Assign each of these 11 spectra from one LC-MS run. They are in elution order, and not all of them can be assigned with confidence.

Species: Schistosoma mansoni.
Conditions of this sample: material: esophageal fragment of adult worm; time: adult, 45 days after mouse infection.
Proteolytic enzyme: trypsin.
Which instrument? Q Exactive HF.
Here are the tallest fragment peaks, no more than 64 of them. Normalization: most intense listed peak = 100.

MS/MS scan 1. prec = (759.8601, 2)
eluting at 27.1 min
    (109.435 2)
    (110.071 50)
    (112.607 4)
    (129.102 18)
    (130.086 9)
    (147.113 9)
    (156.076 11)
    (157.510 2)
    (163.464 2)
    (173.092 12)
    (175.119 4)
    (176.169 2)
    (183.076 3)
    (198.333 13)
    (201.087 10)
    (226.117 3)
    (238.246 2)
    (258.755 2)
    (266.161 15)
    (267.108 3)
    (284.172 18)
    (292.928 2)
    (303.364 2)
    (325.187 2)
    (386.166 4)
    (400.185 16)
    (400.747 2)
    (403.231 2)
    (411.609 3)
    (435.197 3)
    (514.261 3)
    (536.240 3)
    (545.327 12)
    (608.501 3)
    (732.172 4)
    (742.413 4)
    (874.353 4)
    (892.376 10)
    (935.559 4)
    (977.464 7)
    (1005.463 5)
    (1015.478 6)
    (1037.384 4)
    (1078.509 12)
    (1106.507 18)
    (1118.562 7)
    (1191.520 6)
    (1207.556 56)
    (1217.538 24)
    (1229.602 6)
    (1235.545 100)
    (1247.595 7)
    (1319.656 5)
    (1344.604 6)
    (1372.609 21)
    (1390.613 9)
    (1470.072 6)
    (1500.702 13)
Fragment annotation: immonium H at 110.07, y1-H2O at 129.10, y1-NH3 at 130.09, y1 at 147.11, a2 at 173.09, b2-H2O at 183.08, b2 at 201.09, y2-H2O at 266.16, internal-EH at 267.11, y2 at 284.17, y4 at 514.26, b8 at 892.38, a9 at 977.46, b9 at 1005.46, a10 at 1078.51, b10 at 1106.51, a11 at 1207.56, b11-H2O at 1217.54, b11 at 1235.55, y10 at 1247.60, b12 at 1372.61
Candidates:
1. EAAENNLQITEHK, carrying a sodium ion in place of a proton (+21.982 Da) at an undetermined site (90%)
Measured neutral mass: 1517.706 Da

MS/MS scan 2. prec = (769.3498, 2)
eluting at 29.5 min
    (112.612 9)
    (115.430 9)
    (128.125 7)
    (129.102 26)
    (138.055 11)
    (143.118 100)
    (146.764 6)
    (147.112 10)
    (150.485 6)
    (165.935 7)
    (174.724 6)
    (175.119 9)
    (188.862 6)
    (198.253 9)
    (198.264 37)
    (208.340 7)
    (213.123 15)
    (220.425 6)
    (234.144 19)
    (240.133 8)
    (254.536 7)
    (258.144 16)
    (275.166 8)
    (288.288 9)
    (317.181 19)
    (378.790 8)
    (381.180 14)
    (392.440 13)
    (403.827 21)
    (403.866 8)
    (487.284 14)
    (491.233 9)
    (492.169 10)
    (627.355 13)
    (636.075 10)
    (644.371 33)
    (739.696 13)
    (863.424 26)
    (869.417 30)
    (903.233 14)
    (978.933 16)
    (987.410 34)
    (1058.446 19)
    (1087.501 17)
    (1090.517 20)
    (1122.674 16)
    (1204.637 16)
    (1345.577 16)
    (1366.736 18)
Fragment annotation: y1-H2O at 129.10, a1 at 143.12, y1 at 147.11, y2 at 234.14, b2-H2O at 240.13, b2 at 258.14, y3-CH4SO at 317.18, y3 at 381.18, y5-CH4SO at 487.28, y8-CH4SO at 863.42, b8 at 987.41, b9 at 1058.45
Candidates:
1. [Carbamidomethyl]-LSESHNFDAVM[Oxidation]SK (70%)
2. another sequence or form (30%)
Measured neutral mass: 1536.685 Da

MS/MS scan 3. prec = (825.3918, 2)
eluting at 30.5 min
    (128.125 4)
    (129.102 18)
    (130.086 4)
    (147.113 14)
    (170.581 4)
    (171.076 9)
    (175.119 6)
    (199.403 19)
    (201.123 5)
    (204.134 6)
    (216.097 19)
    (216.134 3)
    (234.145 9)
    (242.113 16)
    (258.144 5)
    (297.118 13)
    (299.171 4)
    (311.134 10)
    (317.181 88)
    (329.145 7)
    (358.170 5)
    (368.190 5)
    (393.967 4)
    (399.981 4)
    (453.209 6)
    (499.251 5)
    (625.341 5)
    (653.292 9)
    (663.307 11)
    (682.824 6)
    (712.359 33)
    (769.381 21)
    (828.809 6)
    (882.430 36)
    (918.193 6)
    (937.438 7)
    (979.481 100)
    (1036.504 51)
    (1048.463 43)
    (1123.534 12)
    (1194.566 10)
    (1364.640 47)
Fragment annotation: y1-H2O at 129.10, y1-NH3 at 130.09, y1 at 147.11, internal-P[Oxidation]G at 171.08, y2 at 204.13, internal-GAS at 216.10, internal-QP[Oxidation] at 242.11, a3 at 258.14, y3-H2O at 299.17, y3 at 317.18, internal-P[Oxidation]GAS at 329.15, b8-H2O at 653.29, y15++ at 682.82, y7 at 712.36, y8 at 769.38, y9 at 882.43, y10 at 979.48, y11 at 1036.50, y12 at 1123.53, y13 at 1194.57, y15 at 1364.64
Candidates:
1. DGIP[Oxidation]GASGPP[Oxidation]GPP[Oxidation]GQP[Oxidation]GK (70%)
2. another sequence or form (30%)
Measured neutral mass: 1648.769 Da

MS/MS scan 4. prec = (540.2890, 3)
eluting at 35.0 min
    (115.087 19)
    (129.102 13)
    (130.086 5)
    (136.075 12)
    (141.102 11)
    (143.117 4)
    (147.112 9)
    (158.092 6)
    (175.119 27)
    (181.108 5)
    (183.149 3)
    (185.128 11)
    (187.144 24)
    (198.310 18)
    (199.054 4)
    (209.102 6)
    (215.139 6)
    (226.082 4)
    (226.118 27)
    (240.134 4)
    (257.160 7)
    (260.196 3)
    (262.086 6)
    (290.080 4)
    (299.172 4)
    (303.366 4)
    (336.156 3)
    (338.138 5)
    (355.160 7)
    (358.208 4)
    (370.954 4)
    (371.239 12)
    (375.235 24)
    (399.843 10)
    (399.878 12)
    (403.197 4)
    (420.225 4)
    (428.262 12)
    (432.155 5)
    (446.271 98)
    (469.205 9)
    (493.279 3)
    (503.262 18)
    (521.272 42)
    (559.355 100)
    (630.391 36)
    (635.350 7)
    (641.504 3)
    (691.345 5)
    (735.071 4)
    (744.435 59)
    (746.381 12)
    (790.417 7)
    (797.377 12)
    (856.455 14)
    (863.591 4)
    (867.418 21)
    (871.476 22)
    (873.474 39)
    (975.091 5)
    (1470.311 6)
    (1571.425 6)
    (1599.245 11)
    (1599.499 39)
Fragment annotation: immonium Y at 136.08, y1-NH3 at 158.09, y1 at 175.12, internal-AL at 185.13, internal-PQ at 226.12, b2-NH3 at 240.13, b2 at 257.16, internal-NAL at 299.17, internal-AYT at 336.16, internal-PQE at 355.16, y3-NH3 at 358.21, y3 at 375.24, b3-NH3 at 403.20, b3 at 420.23, y4-H2O at 428.26, y4 at 446.27, internal-PQEN at 469.21, a4 at 493.28, b4-H2O at 503.26, b4 at 521.27, y5 at 559.36, y6 at 630.39, y7 at 744.44, b6 at 746.38, y8-NH3 at 856.46, y8 at 873.47
Candidates:
1. [Carbamidomethyl]-KAYTPQENALATVR (60%)
2. another sequence or form (40%)
Measured neutral mass: 1617.845 Da

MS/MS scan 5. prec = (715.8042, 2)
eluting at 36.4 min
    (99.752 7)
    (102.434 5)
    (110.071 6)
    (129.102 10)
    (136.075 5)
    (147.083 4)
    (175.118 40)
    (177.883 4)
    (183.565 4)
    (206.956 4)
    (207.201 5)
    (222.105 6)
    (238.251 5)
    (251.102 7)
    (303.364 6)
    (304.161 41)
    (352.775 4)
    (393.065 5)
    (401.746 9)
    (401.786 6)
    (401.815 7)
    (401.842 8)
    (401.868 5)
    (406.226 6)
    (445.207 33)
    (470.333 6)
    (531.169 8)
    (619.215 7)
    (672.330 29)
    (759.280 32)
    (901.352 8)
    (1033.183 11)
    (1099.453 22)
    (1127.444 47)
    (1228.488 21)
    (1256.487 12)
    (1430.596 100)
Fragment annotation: immonium Y at 136.08, y1 at 175.12, b2 at 251.10, y2 at 304.16, b4 at 531.17, y6 at 672.33, b6 at 759.28, b8 at 901.35, a10 at 1099.45, b10 at 1127.44, a11 at 1228.49, b11 at 1256.49, parent at 1430.60
Candidates:
1. SYEEIDAAPEER + a sodium ion in place of a proton (+21.982 Da) (site open) (90%)
Protein's organism: Schistosoma mansoni
Measured neutral mass: 1429.594 Da

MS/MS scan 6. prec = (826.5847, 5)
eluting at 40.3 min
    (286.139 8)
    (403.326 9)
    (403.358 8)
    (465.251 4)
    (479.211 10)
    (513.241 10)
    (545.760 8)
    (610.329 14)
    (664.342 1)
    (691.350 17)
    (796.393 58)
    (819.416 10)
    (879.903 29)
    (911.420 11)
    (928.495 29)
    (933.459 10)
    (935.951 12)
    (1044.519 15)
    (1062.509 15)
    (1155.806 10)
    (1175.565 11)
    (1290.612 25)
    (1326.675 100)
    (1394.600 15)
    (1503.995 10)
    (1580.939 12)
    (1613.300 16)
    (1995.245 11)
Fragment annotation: y7++ at 465.25, b6 at 610.33, b7 at 796.39, b8 at 933.46, b9 at 1062.51, b11 at 1290.61
Candidates:
1. VPNAEVWHEEVEMYSVSDSESNSLLGYFYLDLHP[Oxidation]R picked at isotope +1 (30%)
2. VPNAEVWHEEVEM[Oxidation]YSVSDSESNSLLGYFYLDLHPR picked at isotope +1 (30%)
3. another sequence or form (40%)
Localization is not certain.
Measured neutral mass: 4127.887 Da (M+1 peak)

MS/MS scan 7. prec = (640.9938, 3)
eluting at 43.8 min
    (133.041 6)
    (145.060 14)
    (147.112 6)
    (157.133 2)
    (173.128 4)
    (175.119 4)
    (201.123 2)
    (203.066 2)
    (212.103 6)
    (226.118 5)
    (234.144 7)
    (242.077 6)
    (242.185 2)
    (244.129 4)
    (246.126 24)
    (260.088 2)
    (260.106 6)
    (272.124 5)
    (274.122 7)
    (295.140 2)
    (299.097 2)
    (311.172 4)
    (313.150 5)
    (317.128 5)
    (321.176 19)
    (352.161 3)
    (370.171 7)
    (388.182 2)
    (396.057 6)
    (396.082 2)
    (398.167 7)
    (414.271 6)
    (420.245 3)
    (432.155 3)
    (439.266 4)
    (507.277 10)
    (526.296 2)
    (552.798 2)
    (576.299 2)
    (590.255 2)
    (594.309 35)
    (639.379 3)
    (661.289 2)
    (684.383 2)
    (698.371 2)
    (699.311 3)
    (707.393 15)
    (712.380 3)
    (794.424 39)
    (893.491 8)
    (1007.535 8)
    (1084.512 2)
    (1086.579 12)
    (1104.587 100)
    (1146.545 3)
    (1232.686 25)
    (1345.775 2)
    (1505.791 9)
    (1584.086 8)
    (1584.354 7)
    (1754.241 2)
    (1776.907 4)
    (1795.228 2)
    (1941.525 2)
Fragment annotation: immonium C(cam) at 133.04, b2 at 145.06, y1 at 147.11, internal-SL-CO at 173.13, internal-SL at 201.12, internal-SN[Deamidated] at 203.07, internal-PN at 212.10, y2 at 234.14, b3-H2O at 242.08, internal-IK at 242.19, internal-C[Carbamidomethyl]I-CO at 246.13, b3 at 260.09, internal-VC[Carbamidomethyl] at 260.11, internal-N[Deamidated]GV at 272.12, internal-C[Carbamidomethyl]I at 274.12, b4-H2O at 299.10, internal-PNV at 311.17, internal-GVC[Carbamidomethyl] at 317.13, y3 at 321.18, b5-H2O at 398.17, y4 at 420.25, internal-N[Deamidated]GVC[Carbamidomethyl] at 432.16, internal-KPNV at 439.27, y5 at 507.28, y11++ at 552.80, y6-H2O at 576.30, y6 at 594.31, y7 at 707.39, y8 at 794.42, y9 at 893.49, y10 at 1007.54, y11-H2O at 1086.58, y11 at 1104.59, y12 at 1232.69, y13 at 1345.78, y14 at 1505.79, y17 at 1776.91
Candidates:
1. GSN[Deamidated]GVC[Carbamidomethyl]IKPNVSLSSVSSK (99%)
Explained intensity: 82%
Protein's organism: Schistosoma mansoni
Measured neutral mass: 1919.960 Da
Order taken from the database: G1-S2, G4-V5

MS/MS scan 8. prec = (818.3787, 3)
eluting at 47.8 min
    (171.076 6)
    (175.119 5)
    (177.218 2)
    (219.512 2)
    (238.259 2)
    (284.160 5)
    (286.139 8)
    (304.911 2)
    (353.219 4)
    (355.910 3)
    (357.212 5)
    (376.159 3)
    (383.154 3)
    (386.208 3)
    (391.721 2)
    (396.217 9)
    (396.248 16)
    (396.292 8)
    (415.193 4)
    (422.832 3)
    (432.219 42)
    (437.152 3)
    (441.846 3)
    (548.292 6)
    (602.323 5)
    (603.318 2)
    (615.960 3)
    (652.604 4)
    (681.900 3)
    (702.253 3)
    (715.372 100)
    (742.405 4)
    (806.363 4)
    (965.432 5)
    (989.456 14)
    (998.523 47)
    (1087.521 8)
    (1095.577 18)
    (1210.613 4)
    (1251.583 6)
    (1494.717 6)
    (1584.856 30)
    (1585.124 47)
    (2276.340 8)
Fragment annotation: internal-P[Oxidation]G at 171.08, y1 at 175.12, internal-P[Oxidation]GL at 284.16, internal-PP[Oxidation]GD at 383.15, y4-NH3 at 415.19, y4 at 432.22, y11++ at 548.29, y6 at 602.32, y7 at 715.37, y10 at 998.52, y11 at 1095.58, y16 at 1494.72
Candidates:
1. GASGNM[Oxidation]GLTGPP[Oxidation]GDGGPP[Oxidation]GLP[Oxidation]GIP[Oxidation]GSR (30%)
2. GASGNMGLTGP[Oxidation]P[Oxidation]GDGGPP[Oxidation]GLP[Oxidation]GIP[Oxidation]GSR (5%)
3. another sequence or form (65%)
Localization is not certain.
Measured neutral mass: 2452.114 Da

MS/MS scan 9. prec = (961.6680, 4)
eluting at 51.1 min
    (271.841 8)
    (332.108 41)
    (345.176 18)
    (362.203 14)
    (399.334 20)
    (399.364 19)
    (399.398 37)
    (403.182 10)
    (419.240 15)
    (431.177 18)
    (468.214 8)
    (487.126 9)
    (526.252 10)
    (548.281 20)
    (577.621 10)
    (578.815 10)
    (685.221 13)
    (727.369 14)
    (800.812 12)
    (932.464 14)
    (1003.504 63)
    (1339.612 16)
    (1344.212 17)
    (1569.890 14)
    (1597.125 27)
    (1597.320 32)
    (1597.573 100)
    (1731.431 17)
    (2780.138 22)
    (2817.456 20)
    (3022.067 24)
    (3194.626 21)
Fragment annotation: b3 at 332.11, y3-NH3 at 345.18, y3 at 362.20, a4 at 403.18, b4 at 431.18, b5-H2O at 526.25, y8 at 932.46, y9 at 1003.50
Candidates:
1. SEDVLVNGNHTHEEVN[Deamidated]GVDC[Carbamidomethyl]NNANGYADDNIIQSK picked at isotope +1 (15%)
2. SEDVLVN[Deamidated]GNHTHEEVNGVDC[Carbamidomethyl]NNANGYADDNIIQSK picked at isotope +1 (15%)
3. SEDVLVNGNHTHEEVNGVDC[Carbamidomethyl]NNAN[Deamidated]GYADDNIIQSK picked at isotope +1 (15%)
4. another sequence or form (55%)
Measured neutral mass: 3842.643 Da (M+1 peak)

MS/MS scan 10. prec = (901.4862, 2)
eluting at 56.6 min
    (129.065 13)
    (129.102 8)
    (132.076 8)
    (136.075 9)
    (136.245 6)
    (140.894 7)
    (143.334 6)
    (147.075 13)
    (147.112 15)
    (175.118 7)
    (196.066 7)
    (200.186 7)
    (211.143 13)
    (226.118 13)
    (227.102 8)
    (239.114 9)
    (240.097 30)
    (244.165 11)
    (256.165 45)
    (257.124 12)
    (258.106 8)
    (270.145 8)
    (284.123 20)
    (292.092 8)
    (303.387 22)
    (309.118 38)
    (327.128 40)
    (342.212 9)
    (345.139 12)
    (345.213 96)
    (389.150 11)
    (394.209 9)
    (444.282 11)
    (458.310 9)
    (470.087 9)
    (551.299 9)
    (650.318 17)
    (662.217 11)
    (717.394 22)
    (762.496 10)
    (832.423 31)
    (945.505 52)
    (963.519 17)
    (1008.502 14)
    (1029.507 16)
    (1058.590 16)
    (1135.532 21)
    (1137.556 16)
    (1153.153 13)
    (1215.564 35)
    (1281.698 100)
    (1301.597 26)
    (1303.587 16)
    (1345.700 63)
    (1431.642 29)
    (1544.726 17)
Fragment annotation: y1-H2O at 129.10, y1 at 147.11, b3 at 256.17, y3 at 345.21, internal-IN[Deamidated]C[Carbamidomethyl] at 389.15, y4 at 444.28, y6 at 717.39, y7 at 832.42, y8 at 945.51, y9 at 1058.59
Candidates:
1. AALAGGTTTIIN[Deamidated]C[Carbamidomethyl]IVPTK (90%)
Explained intensity: 28%
Protein's organism: Schistosoma mansoni
Measured neutral mass: 1800.958 Da
Order taken from the database: A1-L3, A4-T9, C13-I14, P16-T17

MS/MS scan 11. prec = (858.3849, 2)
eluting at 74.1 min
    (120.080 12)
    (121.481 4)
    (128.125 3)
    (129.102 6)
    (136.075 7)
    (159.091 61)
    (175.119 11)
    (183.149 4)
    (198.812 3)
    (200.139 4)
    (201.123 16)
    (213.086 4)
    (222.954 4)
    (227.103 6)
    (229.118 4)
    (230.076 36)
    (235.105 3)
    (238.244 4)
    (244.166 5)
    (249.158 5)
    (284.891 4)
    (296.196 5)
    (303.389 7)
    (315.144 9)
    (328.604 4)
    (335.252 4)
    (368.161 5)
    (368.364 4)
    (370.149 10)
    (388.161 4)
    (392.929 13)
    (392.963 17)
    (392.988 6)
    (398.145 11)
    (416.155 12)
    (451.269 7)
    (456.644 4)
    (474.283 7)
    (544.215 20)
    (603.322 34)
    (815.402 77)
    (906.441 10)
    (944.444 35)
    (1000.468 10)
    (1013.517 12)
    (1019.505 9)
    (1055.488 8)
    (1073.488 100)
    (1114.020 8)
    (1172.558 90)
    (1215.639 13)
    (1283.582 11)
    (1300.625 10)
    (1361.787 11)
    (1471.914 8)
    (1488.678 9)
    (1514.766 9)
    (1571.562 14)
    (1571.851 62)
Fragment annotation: immonium W at 159.09, y1 at 175.12, internal-VE-CO at 201.12, internal-PD at 213.09, internal-EP at 227.10, internal-VE at 229.12, b2 at 230.08, internal-WQ at 315.14, a3 at 388.16, b3-H2O at 398.15, b3 at 416.16, y3 at 474.28, b4 at 544.22, y4 at 603.32, y6 at 815.40, y7 at 944.44, y8-H2O at 1055.49, y8 at 1073.49, y9 at 1172.56, y10-NH3 at 1283.58, y10 at 1300.63
Candidates:
1. [Carbamidomethyl]-DGWQVEEPDEWLR (65%)
2. another sequence or form (35%)
Measured neutral mass: 1714.755 Da